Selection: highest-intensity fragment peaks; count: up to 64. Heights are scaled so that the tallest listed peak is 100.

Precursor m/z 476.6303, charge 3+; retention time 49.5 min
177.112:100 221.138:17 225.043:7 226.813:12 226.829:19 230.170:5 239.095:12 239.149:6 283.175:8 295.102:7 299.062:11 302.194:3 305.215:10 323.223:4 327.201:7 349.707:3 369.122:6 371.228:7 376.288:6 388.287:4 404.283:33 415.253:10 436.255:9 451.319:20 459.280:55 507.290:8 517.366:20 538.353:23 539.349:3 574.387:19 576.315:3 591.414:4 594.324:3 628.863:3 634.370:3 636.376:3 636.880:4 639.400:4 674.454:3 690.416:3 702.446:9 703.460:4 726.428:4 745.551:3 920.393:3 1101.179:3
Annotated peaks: b1 (404.283) | y2 (538.353) | y1 (451.319) | b2 (517.366) | b3 (574.387) | intact tag (305.215) | b4 (702.446) | a1 (376.288) | y3 (639.400) | y4 (726.428) | a4 (674.454)
Suggested sequence: [+304.2071]-VLGQSTSK[+304.2071]
Match probability: 99%
PTMs: a TMTpro tag on the N-terminus and a TMTpro tag on K8 | Molecular formula: C50[13C]14H112N12[15N]4O19 | Monoisotopic mass: 1426.8641 Da | Mass error: +3.5 ppm | Share of listed intensity explained: 29% | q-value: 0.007 | Species: Bdellovibrio bacteriovorus | Neutral mass: 1426.869 Da

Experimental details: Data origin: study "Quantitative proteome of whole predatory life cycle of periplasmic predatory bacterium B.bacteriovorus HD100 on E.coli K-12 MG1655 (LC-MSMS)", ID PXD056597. This sample is of Bdellovibrio bacteriovorus HD100 origin. Sample conditions: strain: HD100 and K-12 MG1655; material: cell pellet; genotype: wild type; medium: Ca/HEPES buffer. The protease used was trypsin. Mass spectrometer used: Orbitrap Fusion Lumos.